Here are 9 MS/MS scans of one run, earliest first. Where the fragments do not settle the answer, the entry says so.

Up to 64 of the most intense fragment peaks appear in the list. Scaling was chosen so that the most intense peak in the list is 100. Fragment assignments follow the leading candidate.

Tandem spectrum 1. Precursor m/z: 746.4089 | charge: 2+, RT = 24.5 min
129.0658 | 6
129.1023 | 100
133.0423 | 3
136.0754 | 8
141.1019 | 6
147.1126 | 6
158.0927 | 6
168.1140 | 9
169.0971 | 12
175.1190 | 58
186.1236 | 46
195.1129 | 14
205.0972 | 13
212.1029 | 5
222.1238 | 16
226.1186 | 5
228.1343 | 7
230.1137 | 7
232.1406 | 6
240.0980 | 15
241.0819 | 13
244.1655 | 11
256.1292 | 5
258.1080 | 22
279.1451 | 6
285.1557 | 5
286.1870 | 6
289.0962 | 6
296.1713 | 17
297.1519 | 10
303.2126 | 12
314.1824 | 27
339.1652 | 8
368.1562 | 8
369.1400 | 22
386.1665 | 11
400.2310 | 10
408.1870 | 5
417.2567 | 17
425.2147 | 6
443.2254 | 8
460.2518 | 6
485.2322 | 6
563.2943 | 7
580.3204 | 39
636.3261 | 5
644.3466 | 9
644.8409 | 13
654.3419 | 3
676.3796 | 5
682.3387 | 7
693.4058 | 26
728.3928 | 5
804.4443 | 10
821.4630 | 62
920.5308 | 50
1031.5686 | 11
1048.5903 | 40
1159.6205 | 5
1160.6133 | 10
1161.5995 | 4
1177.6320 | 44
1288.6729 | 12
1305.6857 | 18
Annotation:
y1: 175.1190
y2: 303.2126
y3: 417.2567
y4: 580.3204
y5: 693.4058
y6: 821.4630
y7: 920.5308
y8: 1048.5903
y9: 1177.6320
y10: 1305.6857
b2: 186.1236
b3: 314.1824
b4: 443.2254
y1-17: 158.0927
y3-17: 400.2310
y4-17: 563.2943
y5-17: 676.3796
y6-17: 804.4443
y8-17: 1031.5686
y9-18: 1159.6205
y9-17: 1160.6133
y10-17: 1288.6729
y10-18^2: 644.3466
y10-17^2: 644.8409
b2-18: 168.1140
b2-17: 169.0971
b3-18: 296.1713
b3-17: 297.1519
b4-18: 425.2147
a3: 286.1870
internal QV: 228.1343
internal QE-28: 230.1137
internal QE-18: 240.0980
internal QE: 258.1080
internal QEQ-18: 368.1562
internal QEQ: 386.1665
internal QEQV: 485.2322
Imm-Y: 136.0754
Candidate sequences: {"GKQEQVQIYNKR as its M+1 isotope": 0.99}
Modifications: none | Theoretical neutral mass: 1489.8001 Da | Bonds covered: 10 of 11 | Taxon: Treponema denticola

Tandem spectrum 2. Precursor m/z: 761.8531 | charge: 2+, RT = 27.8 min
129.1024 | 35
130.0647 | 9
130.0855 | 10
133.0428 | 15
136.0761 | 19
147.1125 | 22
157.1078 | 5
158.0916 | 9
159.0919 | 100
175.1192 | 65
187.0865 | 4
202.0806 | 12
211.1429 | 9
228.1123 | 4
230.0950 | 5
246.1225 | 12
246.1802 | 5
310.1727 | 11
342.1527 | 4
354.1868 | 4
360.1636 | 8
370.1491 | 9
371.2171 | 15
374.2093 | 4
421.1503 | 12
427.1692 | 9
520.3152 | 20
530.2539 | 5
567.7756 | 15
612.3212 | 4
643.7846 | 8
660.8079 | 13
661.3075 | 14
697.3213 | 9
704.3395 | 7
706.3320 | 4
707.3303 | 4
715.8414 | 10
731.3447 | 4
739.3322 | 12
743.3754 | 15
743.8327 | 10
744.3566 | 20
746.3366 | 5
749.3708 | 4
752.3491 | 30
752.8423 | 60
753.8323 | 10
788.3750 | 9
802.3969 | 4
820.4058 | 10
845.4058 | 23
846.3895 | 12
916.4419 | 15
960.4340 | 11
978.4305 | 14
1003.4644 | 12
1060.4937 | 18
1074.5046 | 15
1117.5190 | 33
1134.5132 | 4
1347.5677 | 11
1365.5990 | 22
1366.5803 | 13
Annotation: none
Candidate sequences: unknown

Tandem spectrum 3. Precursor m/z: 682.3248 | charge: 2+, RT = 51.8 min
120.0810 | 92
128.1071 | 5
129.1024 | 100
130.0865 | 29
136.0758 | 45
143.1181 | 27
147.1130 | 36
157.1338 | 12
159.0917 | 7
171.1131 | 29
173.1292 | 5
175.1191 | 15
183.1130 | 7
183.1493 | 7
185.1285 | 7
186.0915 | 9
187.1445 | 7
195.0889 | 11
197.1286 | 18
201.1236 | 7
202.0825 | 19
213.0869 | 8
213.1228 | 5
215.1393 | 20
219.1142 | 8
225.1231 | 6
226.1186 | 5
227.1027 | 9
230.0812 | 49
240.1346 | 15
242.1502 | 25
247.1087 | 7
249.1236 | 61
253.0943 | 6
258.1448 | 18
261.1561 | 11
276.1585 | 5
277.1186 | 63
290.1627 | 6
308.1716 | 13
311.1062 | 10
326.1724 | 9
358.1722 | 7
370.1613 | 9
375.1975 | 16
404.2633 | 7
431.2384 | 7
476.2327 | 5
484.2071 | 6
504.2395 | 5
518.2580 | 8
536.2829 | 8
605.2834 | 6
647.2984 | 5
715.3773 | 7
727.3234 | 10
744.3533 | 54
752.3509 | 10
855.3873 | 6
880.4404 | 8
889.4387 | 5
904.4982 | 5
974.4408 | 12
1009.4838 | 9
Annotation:
y1: 147.1130
y3: 261.1561
y4: 375.1975
y5: 518.2580
y6: 647.2984
y7: 744.3533
y9: 974.4408
b2: 277.1186
y1-18: 129.1024
y1-17: 130.0865
y4-17: 358.1722
y7-17: 727.3234
y8-18: 855.3873
a2: 249.1236
internal PEE[Methyl]: 370.1613
internal PEE[Methyl]N: 484.2071
Imm-F: 120.0810
Candidate sequences: {"FEITEPEE[Methyl]NGGK": 0.55, "FEITEPE[Methyl]ENGGK": 0.35}
Taxon: Treponema denticola

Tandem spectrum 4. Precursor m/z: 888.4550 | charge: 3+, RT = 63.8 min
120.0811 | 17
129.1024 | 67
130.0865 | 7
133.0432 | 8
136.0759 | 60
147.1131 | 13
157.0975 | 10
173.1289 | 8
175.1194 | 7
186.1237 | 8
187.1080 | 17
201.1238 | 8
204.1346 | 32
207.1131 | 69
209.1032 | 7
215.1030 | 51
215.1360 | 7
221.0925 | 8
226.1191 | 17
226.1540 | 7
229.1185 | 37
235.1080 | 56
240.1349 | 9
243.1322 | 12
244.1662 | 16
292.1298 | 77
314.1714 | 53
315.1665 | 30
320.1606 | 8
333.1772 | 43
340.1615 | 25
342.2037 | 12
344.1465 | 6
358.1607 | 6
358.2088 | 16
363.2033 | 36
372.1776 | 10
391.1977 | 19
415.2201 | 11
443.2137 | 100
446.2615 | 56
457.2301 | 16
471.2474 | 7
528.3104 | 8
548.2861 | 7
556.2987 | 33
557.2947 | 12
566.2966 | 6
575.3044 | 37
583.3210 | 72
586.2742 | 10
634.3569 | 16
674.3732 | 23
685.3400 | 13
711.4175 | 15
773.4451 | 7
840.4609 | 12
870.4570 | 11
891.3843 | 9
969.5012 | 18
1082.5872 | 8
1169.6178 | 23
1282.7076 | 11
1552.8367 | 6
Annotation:
y1: 147.1131
y2: 244.1662
y3: 358.2088
y5: 583.3210
y6: 711.4175
y7: 840.4609
y8: 969.5012
y9: 1082.5872
y10: 1169.6178
y11: 1282.7076
y14: 1552.8367
b2: 235.1080
b3: 292.1298
b4: 391.1977
y1-18: 129.1024
y1-17: 130.0865
y2-18: 226.1540
y5-17: 566.2966
a2: 207.1131
a4: 363.2033
internal VVD: 314.1714
internal YGV: 320.1606
internal PQN: 340.1615
internal IEE: 372.1776
Imm-F: 120.0811
Imm-Y: 136.0759
Candidate sequences: {"AYGVVDFDDKGNVLSIEEKPQNPK as its M+1 isotope": 0.99}
Modifications: none | Theoretical neutral mass: 2661.3286 Da | Bonds covered: 14 of 23 | Taxon: Treponema denticola

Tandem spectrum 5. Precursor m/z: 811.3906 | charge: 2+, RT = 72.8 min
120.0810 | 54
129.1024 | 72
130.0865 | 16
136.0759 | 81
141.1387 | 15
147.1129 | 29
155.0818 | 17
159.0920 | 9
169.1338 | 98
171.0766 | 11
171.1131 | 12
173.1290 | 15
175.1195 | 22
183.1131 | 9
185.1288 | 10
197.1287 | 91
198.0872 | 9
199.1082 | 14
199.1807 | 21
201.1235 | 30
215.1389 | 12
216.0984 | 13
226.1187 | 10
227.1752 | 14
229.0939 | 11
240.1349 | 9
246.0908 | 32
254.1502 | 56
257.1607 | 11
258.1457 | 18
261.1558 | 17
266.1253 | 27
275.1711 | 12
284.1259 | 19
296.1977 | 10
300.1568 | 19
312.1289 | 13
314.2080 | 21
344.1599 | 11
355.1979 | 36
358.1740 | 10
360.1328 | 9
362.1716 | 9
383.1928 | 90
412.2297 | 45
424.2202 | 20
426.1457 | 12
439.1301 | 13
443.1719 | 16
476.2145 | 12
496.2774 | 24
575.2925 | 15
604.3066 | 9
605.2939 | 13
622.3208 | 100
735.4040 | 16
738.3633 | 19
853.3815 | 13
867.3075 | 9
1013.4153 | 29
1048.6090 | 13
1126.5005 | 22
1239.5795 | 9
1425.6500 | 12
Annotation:
y1: 147.1129
y2: 275.1711
y3: 412.2297
y4: 575.2925
y5: 738.3633
y6: 853.3815
y7: 1013.4153
y8: 1126.5005
y9: 1239.5795
y11: 1425.6500
b2: 197.1287
b3: 254.1502
b4: 383.1928
b5: 496.2774
y1-18: 129.1024
y1-17: 130.0865
y2-18: 257.1607
y2-17: 258.1457
a2: 169.1338
a4: 355.1979
internal LL-28: 199.1807
internal LL: 227.1752
internal HQ: 266.1253
internal GEL: 300.1568
internal C[Carbamidomethyl]DY: 439.1301
Imm-Y: 136.0759
Candidate sequences: {"[Delta:H(2)C(2)]-VAGELLC[Carbamidomethyl]DYYHQK": 0.90}
Modifications: an acetaldehyde adduct on the N-terminus and carbamidomethylation on C7 | Theoretical neutral mass: 1620.7606 Da | Bonds covered: 11 of 12 | Taxon: Treponema denticola

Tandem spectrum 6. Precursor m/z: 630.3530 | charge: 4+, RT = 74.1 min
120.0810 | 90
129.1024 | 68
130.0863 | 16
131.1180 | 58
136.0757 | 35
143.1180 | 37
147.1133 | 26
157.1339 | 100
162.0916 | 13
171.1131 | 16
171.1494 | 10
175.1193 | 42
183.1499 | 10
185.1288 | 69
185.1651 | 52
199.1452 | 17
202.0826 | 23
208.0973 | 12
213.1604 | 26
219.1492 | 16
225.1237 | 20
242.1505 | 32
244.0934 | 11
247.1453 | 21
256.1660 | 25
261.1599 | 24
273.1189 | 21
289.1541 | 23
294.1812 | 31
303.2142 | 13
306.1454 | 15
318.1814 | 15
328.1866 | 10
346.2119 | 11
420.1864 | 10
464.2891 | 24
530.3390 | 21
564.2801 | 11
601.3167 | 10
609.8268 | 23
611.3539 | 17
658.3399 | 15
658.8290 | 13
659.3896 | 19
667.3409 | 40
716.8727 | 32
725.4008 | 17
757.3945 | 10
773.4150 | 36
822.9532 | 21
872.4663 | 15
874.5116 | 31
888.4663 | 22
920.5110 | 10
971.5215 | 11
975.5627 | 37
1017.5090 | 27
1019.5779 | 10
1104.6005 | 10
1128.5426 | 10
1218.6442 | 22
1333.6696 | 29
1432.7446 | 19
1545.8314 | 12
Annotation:
y1: 175.1193
y2: 303.2142
y4: 530.3390
y5: 659.3896
y7: 874.5116
y8: 975.5627
y9: 1104.6005
y10: 1218.6442
y10^2: 609.8268
y11: 1333.6696
y11^2: 667.3409
y12: 1432.7446
y12^2: 716.8727
y13: 1545.8314
y13^2: 773.4150
y14^2: 822.9532
b2: 185.1288
b3: 256.1660
y10-17^2: 601.3167
y11-18^2: 658.3399
y11-17^2: 658.8290
b8-17: 757.3945
a2: 157.1339
internal AV-28: 143.1180
internal AV: 171.1131
internal VV-28: 171.1494
internal VL-28: 185.1651
internal VV: 199.1452
internal NS: 202.0826
internal VL: 213.1604
internal FV-28: 219.1492
internal NE: 244.0934
internal FV: 247.1453
internal NSA: 273.1189
internal SAF: 306.1454
internal AFV: 318.1814
internal LVD: 328.1866
internal FVV: 346.2119
internal NSAF: 420.1864
Imm-F: 120.0810
Candidate sequences: {"ALAVNSAFVVLVDNETSKENIKR as its M+1 isotope": 0.85, "another sequence or form": 0.15}
Modifications: none | Theoretical neutral mass: 2516.3599 Da | Bonds covered: 14 of 22 | Taxon: Treponema denticola

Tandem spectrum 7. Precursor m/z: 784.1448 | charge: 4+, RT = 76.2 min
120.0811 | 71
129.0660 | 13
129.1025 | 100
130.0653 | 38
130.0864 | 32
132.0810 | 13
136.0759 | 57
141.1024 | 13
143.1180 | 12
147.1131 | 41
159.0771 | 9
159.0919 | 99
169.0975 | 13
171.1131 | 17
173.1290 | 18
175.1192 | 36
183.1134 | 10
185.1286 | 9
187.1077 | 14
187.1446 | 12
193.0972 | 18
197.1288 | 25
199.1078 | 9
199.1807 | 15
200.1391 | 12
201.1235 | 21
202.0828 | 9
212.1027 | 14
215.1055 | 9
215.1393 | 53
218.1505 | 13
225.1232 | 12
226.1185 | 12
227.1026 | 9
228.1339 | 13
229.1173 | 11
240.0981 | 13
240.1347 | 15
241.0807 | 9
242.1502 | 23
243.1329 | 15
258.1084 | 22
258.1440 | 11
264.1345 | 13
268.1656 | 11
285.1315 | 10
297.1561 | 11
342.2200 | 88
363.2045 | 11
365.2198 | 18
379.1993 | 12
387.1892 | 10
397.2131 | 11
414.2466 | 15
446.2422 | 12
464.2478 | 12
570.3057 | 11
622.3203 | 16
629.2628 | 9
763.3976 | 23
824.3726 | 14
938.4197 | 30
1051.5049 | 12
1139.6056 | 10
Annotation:
y1: 147.1131
y2: 218.1505
y3: 365.2198
y3^2: 183.1134
y5: 622.3203
y7: 824.3726
y8: 938.4197
y9: 1051.5049
b10: 1139.6056
b10^2: 570.3057
b14^2: 763.3976
y1-18: 129.1025
y1-17: 130.0864
y2-18: 200.1391
y2-17: 201.1235
internal LGTD: 387.1892
Imm-F: 120.0811
Imm-W: 159.0919
Candidate sequences: {"KIEKDPNNSILGTDWLQEINSDEQFAK as its M+1 isotope": 0.90}
Modifications: none | Theoretical neutral mass: 3131.5411 Da | Bonds covered: 9 of 26 | Taxon: Treponema denticola

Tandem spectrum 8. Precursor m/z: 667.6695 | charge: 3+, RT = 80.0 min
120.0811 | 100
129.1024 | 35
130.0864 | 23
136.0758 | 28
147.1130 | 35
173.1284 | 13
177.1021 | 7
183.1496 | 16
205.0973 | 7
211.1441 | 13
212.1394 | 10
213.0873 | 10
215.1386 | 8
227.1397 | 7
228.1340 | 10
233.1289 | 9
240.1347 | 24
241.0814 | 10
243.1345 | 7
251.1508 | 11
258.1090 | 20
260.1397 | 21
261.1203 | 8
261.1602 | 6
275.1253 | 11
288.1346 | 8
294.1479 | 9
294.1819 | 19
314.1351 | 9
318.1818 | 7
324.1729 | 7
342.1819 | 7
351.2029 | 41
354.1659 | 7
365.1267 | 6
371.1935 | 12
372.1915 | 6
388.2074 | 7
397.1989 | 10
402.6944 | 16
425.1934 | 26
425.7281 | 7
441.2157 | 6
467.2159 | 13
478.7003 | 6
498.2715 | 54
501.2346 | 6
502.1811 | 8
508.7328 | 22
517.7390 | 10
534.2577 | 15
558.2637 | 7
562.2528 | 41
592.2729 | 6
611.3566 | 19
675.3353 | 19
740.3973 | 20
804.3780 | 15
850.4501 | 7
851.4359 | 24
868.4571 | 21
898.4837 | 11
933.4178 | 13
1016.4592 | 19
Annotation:
y1: 147.1130
y2: 294.1819
y3: 351.2029
y4: 498.2715
y5: 611.3566
y6: 740.3973
y7: 868.4571
b2: 288.1346
b3: 425.1934
b4: 562.2528
b5: 675.3353
b6: 804.3780
b6^2: 402.6944
b7: 933.4178
b7^2: 467.2159
b8^2: 517.7390
y1-18: 129.1024
y1-17: 130.0864
y7-18: 850.4501
y7-17: 851.4359
y7-18^2: 425.7281
b8-18: 1016.4592
b8-18^2: 508.7328
b9-18^2: 558.2637
a2: 260.1397
a3: 397.1989
a4: 534.2577
internal FG-28: 177.1021
internal FG: 205.0973
internal LE-28: 215.1386
internal VQ: 228.1340
internal LE: 243.1345
internal HL: 251.1508
internal QE: 258.1090
internal IF: 261.1602
internal HH: 275.1253
internal IFG: 318.1818
internal QEI: 371.1935
internal HHL: 388.2074
Imm-F: 120.0811
Candidate sequences: {"[Delta:H(2)C(2)]-NFHHLEETVQEIFGFK": 0.90}
Modifications: an acetaldehyde adduct on the N-terminus | Theoretical neutral mass: 1999.9792 Da | Bonds covered: 14 of 15 | Taxon: Treponema denticola

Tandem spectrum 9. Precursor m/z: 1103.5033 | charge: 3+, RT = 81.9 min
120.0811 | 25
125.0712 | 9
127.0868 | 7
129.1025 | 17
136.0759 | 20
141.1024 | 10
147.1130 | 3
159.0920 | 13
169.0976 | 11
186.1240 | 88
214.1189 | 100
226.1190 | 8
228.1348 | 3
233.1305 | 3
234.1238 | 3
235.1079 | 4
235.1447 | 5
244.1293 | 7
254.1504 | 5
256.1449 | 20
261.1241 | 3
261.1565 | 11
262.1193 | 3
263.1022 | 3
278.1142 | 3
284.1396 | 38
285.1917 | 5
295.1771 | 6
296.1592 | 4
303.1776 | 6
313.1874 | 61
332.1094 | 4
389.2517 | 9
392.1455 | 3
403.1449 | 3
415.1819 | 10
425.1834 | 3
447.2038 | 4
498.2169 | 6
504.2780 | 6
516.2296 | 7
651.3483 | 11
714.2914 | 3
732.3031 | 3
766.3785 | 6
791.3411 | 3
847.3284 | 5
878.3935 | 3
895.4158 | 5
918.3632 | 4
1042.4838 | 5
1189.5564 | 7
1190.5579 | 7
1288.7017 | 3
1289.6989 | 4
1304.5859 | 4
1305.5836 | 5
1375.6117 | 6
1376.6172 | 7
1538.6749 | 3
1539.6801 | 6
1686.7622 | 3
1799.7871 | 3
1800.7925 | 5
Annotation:
y1: 147.1130
y2: 261.1565
y3: 389.2517
y4: 504.2780
y5: 651.3483
y6: 766.3785
y7: 895.4158
y8: 1042.4838
y9: 1189.5564
y10: 1304.5859
y11: 1375.6117
y12: 1538.6749
y14: 1799.7871
b2: 214.1189
b3: 313.1874
y1-18: 129.1025
y2-17: 244.1293
y7-17: 878.3935
b3-18: 295.1771
b3-17: 296.1592
a2: 186.1240
a3: 285.1917
internal IN: 228.1348
internal YP-28: 233.1305
internal NF-28: 234.1238
internal YA: 235.1079
internal PW-28: 256.1449
internal YP: 261.1241
internal NF: 262.1193
internal DF: 263.1022
internal PW: 284.1396
internal SED: 332.1094
internal FED: 392.1455
internal SEDA: 403.1449
internal PWM: 415.1819
internal NFY: 425.1834
internal YPW: 447.2038
internal PWMT: 516.2296
internal PWMTSE: 732.3031
Imm-F: 120.0811
Imm-Y: 136.0759
Imm-W: 159.0920
y9+i: 1190.5579
y10+i: 1305.5836
y11+i: 1376.6172
y12+i: 1539.6801
y14+i: 1800.7925
Candidate sequences: {"NVVYPWMTSEDAINFYADFFEDFDKNK as its M+3 isotope": 0.98}
Modifications: none | Theoretical neutral mass: 3304.4699 Da | Bonds covered: 15 of 26 | Taxon: Treponema denticola

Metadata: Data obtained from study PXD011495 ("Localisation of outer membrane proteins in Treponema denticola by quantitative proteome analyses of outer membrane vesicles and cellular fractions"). The specimen is from Treponema denticola ATCC 35405. Recorded for this sample: strain: ATCC 35405. The protein sample was treated with trypsin for digestion. MS/MS on Q Exactive, fragmentation by HCD.